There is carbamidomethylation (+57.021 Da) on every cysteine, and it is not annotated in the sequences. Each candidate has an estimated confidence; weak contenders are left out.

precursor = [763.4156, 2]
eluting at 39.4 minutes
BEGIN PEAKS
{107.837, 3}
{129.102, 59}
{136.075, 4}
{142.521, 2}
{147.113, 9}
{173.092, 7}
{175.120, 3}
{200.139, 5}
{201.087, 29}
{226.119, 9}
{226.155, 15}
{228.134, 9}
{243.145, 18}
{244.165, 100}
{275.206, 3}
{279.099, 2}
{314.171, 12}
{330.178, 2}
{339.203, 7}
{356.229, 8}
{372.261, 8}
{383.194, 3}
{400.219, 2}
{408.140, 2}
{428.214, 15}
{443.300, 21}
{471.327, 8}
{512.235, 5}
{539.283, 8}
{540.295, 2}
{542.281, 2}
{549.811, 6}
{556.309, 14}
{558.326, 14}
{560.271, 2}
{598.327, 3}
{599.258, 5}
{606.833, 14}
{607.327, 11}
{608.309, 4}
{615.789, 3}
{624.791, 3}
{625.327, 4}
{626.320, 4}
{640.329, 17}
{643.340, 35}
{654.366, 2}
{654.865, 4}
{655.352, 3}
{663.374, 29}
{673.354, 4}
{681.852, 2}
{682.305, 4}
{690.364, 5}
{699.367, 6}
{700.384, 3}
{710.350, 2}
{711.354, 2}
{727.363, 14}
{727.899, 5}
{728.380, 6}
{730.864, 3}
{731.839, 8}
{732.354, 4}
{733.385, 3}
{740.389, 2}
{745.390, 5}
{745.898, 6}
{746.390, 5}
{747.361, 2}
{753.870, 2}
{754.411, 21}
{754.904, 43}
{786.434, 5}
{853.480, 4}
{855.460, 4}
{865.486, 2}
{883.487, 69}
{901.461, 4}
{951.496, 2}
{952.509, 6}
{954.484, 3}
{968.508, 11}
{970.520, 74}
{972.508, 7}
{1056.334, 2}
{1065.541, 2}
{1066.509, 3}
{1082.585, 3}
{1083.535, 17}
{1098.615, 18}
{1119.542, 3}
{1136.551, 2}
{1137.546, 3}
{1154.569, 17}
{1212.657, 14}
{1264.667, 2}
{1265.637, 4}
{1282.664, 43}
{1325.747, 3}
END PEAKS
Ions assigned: y1-H2O (129.102), y1 (147.113), a2 (173.092), int AK (200.139), b2 (201.087), y2-H2O (226.155), int LN (228.134), int NK (243.145), y2 (244.165), b3 (314.171), int NKS (330.178), int LNK (356.229), y3 (372.261), a4 (400.219), b4 (428.214), y4 (443.300), int PLDDA (512.235), b5-NH3 (539.283), y10^2+ (549.811), b5 (556.309), y5 (558.326), y11^2+ (606.833), b6-H2O (625.327), b6-NH3 (626.320), int PLDDAK (640.329), b6 (643.340), y12-H2O^2+ (654.366), y12-NH3^2+ (654.865), y12^2+ (663.374), y6 (673.354), b13-NH3^2+ (681.852), b13^2+ (690.364), y13^2+ (727.899), b7 (740.389), prec-H2O^2+ (754.411), prec-NH3^2+ (754.904), y7 (786.434), b8 (853.480), y8-H2O (865.486), y8 (883.487), y9-H2O (952.509), b9 (968.508), y9 (970.520), b10-NH3 (1066.509), b10 (1083.535), y10 (1098.615), b11-H2O (1136.551), b11-NH3 (1137.546), b11 (1154.569), y11 (1212.657), b12-NH3 (1265.637), b12 (1282.664), y12 (1325.747)
Peptide call: AELNKSPLDDAKPK
Assignment confidence: 99%
Modified residues: none
Chemical formula: C66H112N18O23
Theoretical neutral mass: 1524.8148 Da
Precursor mass error: +1.2 ppm
Matched intensity: 82%
Bonds covered: 13 of 13
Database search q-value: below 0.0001
Stretches of unproven order: none

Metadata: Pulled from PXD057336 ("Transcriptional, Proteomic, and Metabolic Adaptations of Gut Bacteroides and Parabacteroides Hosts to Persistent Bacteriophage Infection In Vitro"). The peptides come from proteins digested with trypsin. MS instrument: Orbitrap Exploris 480 | fragmentation: HCD.